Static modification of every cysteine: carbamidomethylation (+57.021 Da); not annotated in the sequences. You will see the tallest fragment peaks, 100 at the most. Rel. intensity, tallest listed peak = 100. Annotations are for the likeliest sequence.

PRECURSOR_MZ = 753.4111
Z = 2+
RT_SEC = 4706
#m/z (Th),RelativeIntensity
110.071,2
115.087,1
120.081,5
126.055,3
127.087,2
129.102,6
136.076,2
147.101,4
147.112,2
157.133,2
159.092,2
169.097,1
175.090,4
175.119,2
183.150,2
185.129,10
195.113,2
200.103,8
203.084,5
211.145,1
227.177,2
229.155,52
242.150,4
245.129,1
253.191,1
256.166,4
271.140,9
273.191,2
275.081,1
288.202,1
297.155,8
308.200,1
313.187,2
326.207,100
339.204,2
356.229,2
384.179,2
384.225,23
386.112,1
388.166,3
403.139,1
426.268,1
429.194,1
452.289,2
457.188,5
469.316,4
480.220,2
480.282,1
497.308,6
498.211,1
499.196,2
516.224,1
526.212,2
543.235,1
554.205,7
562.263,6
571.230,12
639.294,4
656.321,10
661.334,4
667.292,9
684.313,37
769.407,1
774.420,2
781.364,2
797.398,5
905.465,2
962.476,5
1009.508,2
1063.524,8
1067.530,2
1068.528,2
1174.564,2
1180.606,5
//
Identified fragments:
a2 157.133
int(PA) 169.097
b2 185.129
int(PP) 195.113
int(AQ) 200.103
y2-18 211.145
y2 229.155
int(QI) 242.150
b3 256.166
int(AAQ) 271.140
int(CN) 275.081
int(PAQ) 297.155
int(AQI) 313.187
y3 326.207
int(QIP) 339.204
a4 356.229
b4 384.225
int(CNL) 388.166
int(QCN) 403.139
int(PAQC) 457.188
a5 469.316
b5-17 480.282
b5 497.308
int(QCNL) 516.224
int(PAQCN) 571.230
int(PAQCNL) 684.313
y9 1009.508
b10 1067.530
b10+i 1068.528
b11 1180.606
Peptide call: IAAQIPAQCNLPPL (99%)
Mods: only the fixed ones
Elemental formula: C67H112N18O19S
Error: +0.3 ppm
Share of listed intensity explained: 70%
Cleavages seen: 7 of 13
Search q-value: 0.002
From protein: Protein 108 (Q43495)
Residues: 84-97
Protein's organism: Solanum lycopersicum
Precursor neutral mass: 1504.808 Da
Termini: one end was not made by the enzyme

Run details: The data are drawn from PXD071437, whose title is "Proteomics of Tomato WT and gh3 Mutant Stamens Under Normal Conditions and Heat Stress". The specimen is from Solanum lycopersicum. Experimental condition: strain: Micro-Tom; material: stamens from 10 mm floral buds. The digest was prepared with trypsin. Data were collected on Q Exactive.